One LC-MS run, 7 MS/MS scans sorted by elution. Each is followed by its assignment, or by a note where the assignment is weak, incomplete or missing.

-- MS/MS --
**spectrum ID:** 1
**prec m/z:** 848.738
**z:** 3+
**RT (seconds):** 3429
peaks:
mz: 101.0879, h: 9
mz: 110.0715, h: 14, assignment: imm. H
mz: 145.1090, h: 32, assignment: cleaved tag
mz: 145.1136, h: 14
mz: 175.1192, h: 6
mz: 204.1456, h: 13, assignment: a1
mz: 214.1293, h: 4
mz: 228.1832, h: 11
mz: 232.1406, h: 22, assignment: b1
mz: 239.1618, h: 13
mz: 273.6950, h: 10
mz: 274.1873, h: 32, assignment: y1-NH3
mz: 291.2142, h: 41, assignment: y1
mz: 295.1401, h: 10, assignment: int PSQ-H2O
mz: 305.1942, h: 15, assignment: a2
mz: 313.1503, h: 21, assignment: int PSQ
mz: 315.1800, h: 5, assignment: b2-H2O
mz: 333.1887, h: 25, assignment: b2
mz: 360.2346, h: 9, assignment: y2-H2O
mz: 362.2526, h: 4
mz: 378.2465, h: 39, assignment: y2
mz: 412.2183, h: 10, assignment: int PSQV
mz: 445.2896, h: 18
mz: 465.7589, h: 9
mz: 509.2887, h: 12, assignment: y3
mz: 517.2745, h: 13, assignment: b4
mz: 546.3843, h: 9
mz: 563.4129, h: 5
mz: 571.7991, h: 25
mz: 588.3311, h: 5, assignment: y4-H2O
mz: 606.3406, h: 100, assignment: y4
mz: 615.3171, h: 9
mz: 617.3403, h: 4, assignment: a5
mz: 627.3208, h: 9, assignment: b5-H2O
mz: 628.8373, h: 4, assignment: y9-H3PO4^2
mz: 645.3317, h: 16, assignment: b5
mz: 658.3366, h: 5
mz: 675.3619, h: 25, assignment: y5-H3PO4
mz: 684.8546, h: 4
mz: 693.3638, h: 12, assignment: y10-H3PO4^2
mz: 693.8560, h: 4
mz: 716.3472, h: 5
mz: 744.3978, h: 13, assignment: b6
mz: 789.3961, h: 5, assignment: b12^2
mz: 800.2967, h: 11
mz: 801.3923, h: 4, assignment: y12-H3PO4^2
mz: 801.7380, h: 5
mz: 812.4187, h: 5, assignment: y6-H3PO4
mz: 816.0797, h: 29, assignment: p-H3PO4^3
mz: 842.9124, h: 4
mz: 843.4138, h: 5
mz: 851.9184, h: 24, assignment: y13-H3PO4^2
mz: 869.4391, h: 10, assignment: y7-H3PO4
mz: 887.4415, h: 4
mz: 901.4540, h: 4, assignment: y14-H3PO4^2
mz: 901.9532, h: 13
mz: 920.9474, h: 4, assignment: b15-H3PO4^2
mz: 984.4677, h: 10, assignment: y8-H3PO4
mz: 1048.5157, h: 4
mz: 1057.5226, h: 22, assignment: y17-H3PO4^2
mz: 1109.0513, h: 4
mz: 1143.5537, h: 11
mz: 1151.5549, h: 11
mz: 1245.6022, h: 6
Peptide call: (+144.10)-STPSQVTSEEK(+144.10)DGHS(+79.97)PMSK(+144.10)
Conf.: confident
Alternative assignments: nothing close
Explained intensity: 72%
Source protein: Microtubule-associated protein 1A (Map1a, Q9QYR6)
Residues: 2623-2641
Species: Mus musculus

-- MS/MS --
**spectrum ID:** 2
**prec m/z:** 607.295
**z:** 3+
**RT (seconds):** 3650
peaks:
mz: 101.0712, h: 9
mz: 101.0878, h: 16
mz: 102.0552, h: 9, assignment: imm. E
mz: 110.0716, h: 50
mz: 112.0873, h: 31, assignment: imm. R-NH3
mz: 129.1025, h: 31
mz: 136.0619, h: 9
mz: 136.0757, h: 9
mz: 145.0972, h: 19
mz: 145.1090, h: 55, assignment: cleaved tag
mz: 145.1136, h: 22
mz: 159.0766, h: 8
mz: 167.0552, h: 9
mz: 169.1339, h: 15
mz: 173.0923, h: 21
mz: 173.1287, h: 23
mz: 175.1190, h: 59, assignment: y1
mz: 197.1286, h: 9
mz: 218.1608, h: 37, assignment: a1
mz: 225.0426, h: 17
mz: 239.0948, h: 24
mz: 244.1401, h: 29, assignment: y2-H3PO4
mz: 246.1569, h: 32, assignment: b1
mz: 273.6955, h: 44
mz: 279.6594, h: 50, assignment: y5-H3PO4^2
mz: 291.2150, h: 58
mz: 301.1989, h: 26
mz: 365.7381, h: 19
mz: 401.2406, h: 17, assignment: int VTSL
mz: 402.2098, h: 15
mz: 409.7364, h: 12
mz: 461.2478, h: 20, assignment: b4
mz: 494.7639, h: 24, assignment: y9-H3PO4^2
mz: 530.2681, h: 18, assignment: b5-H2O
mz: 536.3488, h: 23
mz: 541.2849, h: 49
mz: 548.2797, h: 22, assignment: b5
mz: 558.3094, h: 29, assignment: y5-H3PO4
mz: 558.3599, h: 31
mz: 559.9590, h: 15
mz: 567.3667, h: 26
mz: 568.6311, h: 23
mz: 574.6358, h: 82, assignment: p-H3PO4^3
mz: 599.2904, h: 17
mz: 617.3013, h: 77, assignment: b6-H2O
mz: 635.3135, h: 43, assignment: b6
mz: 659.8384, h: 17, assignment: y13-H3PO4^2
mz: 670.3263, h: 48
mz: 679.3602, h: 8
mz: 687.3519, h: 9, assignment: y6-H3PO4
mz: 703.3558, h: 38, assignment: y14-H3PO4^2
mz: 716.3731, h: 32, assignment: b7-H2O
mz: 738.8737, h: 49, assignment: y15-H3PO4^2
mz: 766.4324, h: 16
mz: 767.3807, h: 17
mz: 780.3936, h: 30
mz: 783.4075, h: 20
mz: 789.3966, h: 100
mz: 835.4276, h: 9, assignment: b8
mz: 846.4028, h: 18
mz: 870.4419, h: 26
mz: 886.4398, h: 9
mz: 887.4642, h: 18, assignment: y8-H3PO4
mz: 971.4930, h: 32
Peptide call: (+144.10)-TASGSSVTSLEGTRS(+79.97)R
Conf.: probable
Alternative assignments: (+144.10)-TASGSSVTSLEGT(+79.97)RSR - unlikely
Explained intensity: 45%
Source protein: Protein NDRG1 (Ndrg1, Q62433)
Residues: 328-343
Species: Mus musculus

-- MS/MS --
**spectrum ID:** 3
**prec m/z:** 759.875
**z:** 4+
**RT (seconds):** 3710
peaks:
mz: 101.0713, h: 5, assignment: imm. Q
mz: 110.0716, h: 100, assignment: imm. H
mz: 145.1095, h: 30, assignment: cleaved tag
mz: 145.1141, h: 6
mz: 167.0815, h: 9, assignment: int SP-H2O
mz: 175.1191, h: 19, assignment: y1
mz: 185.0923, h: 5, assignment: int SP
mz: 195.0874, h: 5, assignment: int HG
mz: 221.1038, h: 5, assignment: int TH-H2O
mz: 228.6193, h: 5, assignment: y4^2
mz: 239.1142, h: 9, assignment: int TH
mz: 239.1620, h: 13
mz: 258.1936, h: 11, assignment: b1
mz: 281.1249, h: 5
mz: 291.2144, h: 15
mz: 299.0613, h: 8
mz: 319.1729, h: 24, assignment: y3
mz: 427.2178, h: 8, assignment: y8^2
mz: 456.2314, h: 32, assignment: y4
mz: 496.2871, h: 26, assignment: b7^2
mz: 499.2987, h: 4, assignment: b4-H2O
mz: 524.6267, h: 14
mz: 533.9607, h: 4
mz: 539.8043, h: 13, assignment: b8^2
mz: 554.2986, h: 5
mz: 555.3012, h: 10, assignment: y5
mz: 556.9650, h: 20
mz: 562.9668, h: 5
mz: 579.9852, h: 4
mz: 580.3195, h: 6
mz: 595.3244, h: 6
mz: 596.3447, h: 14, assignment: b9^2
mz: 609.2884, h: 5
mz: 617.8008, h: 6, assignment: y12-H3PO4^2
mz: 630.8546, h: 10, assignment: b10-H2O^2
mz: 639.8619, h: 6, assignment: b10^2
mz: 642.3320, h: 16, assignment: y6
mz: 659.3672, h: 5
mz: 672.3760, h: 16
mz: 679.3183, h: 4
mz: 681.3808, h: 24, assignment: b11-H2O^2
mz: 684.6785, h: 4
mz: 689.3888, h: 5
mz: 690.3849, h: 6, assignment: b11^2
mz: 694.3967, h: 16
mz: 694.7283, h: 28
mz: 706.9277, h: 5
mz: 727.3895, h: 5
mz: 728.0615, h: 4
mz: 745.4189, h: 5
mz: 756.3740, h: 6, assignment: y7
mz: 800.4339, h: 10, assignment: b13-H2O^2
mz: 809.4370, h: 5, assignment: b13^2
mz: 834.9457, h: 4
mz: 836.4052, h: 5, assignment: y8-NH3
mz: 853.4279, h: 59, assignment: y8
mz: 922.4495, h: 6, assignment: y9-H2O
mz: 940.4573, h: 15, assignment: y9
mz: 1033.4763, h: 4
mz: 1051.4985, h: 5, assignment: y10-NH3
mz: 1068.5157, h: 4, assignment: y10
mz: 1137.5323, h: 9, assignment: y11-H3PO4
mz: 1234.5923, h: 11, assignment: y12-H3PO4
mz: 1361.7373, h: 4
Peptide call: (+144.10)-LTSASK(+144.10)DSLSTHTSPS(+79.97)QSPNSVHGSR
Conf.: probable
Alternative assignments: nothing close
Explained intensity: 70%
Source protein: Rabenosyn-5 (Rbsn, Q80Y56)
Residues: 201-226
Species: Mus musculus

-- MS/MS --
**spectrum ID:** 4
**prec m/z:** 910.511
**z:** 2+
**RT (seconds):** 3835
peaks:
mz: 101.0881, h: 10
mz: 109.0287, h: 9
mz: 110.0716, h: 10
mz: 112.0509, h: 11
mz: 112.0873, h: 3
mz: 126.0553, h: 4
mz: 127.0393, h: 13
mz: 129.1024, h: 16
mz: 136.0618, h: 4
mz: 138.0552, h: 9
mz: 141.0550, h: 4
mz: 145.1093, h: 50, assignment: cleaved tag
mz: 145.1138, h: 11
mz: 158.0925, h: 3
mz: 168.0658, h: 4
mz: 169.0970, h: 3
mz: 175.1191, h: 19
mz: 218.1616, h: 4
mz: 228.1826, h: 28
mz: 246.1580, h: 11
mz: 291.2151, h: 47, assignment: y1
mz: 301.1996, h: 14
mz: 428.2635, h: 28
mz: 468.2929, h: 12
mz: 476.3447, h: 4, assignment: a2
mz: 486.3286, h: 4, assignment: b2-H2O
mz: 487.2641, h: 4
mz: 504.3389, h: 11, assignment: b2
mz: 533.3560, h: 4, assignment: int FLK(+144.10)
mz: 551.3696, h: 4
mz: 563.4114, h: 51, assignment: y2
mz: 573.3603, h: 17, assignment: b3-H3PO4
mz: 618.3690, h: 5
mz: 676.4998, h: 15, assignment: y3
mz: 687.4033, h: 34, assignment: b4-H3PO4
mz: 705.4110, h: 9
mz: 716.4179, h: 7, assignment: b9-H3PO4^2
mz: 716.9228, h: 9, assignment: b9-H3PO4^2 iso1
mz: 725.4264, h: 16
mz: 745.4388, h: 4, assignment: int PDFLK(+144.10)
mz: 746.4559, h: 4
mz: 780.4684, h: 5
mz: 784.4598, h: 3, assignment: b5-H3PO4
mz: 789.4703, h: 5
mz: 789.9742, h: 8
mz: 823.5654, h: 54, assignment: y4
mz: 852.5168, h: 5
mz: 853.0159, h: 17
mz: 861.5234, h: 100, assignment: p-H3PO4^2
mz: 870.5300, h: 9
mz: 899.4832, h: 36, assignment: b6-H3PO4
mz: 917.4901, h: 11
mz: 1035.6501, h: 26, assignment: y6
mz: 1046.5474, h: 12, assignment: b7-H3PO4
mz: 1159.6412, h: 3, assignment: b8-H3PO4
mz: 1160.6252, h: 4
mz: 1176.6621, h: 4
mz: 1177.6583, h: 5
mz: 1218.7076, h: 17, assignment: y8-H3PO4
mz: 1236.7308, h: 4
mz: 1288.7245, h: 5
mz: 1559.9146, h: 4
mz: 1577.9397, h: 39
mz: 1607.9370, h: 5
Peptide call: (+144.10)-SK(+144.10)S(+79.97)NPDFLK(+144.10)K(+144.10)
Conf.: probable
Alternative assignments: (+144.10)-S(+79.97)K(+144.10)SNPDFLK(+144.10)K(+144.10) - unlikely
Explained intensity: 56%
Source protein: Myosin phosphatase Rho-interacting protein (Mprip, P97434)
Residues: 990-999
Species: Mus musculus

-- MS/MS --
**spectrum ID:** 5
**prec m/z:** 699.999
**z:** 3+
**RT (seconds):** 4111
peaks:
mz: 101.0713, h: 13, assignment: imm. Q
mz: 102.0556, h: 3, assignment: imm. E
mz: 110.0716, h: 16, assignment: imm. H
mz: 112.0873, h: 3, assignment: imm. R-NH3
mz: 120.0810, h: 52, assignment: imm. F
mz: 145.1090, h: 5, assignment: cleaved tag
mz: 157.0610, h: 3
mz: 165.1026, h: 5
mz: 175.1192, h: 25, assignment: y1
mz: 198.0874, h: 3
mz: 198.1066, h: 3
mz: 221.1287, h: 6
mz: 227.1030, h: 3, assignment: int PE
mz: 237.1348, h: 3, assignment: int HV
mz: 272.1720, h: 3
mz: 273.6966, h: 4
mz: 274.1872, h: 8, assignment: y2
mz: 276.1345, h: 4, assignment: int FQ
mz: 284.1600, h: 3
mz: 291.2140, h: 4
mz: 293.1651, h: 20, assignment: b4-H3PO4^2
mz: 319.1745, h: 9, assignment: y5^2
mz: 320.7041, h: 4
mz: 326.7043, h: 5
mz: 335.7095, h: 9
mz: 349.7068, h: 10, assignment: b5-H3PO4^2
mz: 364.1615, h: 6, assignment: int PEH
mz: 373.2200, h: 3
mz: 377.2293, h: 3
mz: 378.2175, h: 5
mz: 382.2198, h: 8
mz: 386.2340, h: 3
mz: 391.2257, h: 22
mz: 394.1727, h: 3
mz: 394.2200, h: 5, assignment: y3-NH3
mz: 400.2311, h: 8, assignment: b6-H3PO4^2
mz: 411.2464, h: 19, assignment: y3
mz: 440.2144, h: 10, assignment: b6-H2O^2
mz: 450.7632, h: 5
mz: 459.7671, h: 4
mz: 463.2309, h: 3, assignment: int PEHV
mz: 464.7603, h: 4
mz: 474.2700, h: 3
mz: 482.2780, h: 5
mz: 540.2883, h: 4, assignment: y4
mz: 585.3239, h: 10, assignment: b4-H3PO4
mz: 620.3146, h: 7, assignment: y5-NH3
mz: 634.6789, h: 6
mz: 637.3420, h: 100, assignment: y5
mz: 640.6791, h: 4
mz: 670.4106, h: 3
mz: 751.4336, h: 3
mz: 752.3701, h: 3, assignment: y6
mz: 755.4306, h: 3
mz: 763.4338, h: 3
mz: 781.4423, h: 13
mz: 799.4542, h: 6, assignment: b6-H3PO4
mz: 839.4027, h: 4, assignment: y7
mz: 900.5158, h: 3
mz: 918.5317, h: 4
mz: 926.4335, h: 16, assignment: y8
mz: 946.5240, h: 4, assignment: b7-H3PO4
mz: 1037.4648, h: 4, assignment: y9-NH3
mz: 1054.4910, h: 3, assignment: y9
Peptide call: (+144.10)-RQSS(+79.97)LTFQSSDPEHVR
Conf.: likely
Alternative assignments: (+144.10)-RQS(+79.97)SLTFQSSDPEHVR - unlikely
Source protein: Cordon-bleu protein-like 1 (Cobll1, Q3UMF0)
Residues: 1212-1227
Species: Mus musculus

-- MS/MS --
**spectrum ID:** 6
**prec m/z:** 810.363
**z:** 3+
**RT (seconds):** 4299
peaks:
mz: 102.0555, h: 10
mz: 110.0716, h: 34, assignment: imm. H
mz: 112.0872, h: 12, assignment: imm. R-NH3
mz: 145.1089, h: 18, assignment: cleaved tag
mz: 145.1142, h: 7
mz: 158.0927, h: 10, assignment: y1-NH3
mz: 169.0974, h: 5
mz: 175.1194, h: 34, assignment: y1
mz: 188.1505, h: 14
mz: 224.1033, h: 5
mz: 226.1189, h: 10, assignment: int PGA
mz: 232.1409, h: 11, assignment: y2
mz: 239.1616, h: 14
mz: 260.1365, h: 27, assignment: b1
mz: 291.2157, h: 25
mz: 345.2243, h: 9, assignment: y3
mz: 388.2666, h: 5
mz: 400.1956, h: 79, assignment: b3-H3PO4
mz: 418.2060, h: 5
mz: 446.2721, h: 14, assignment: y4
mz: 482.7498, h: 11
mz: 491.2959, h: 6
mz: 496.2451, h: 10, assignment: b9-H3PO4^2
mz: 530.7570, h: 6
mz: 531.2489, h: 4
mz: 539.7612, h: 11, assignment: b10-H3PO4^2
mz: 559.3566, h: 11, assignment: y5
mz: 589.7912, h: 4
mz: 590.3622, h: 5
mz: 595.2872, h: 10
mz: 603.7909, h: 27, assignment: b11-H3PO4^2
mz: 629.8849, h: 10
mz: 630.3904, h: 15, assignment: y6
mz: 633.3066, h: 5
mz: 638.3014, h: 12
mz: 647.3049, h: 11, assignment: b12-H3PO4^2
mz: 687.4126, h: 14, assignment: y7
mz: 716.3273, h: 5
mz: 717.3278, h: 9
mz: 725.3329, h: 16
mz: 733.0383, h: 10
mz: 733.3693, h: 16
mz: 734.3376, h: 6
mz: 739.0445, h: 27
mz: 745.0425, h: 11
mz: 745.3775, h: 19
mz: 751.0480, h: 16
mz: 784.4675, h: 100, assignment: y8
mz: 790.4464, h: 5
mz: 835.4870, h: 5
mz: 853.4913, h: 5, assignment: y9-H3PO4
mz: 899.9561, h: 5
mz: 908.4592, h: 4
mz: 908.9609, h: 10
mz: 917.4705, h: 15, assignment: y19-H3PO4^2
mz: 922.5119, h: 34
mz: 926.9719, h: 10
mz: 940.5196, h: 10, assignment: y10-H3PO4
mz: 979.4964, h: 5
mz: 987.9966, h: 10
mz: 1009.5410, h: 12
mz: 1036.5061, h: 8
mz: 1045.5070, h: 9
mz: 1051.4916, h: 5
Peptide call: (+144.10)-DAS(+79.97)PGRGSHSQSSS(+79.97)PGALTLGR
Conf.: probable
Alternative assignments: nothing close
Explained intensity: 54%
Source protein: Synapsin-1 (Syn1, O88935)
Residues: 425-446
Species: Mus musculus

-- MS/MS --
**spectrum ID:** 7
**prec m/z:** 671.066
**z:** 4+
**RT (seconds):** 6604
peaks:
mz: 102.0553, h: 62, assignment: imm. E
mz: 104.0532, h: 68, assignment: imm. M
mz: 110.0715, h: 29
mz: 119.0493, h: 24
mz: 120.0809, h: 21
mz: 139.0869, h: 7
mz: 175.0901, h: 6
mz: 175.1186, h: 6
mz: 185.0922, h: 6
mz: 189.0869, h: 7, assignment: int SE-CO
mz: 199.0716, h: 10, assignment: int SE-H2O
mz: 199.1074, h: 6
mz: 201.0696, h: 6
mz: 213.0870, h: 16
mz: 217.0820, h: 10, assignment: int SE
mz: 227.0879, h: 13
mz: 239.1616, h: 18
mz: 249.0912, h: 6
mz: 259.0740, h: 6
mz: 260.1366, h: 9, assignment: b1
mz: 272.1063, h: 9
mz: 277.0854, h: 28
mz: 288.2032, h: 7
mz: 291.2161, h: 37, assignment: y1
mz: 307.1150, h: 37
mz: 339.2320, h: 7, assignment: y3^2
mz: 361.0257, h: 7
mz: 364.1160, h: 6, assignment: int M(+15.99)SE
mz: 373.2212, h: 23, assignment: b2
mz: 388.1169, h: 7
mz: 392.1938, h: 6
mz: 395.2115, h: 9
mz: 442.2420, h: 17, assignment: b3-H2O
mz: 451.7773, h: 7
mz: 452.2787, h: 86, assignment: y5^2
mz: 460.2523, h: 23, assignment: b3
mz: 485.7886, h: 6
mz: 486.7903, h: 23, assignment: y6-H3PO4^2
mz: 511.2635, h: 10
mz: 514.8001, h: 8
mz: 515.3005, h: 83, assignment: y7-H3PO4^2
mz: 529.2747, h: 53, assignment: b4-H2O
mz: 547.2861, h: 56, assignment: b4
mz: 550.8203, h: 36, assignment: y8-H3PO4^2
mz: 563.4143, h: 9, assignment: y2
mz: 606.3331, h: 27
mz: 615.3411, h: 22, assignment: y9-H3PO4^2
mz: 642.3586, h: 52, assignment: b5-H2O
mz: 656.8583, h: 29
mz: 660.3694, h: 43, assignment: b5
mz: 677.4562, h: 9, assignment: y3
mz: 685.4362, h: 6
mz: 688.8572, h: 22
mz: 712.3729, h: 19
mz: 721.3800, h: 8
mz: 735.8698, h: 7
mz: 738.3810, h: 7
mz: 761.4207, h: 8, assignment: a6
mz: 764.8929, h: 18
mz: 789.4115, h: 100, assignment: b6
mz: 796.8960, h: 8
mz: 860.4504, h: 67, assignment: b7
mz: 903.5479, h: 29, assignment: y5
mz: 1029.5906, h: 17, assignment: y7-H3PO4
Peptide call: (+144.10)-DLSSLEAM(+15.99)SEMEAGS(+79.97)PENK(+144.10)K(+144.10)
Conf.: confident
Alternative assignments: nothing close
Explained intensity: 68%
Source protein: Terminal uridylyltransferase 7 (Tut7, Q5BLK4)
Residues: 158-177
Species: Mus musculus

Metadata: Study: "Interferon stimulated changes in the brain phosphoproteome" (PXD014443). Organism of origin: Mus musculus. Recorded for this sample: material: primary astrocytes; extract: singly phosphorylated peptides; fraction: 2. Protein digestion was performed with trypsin. Measured on Q Exactive.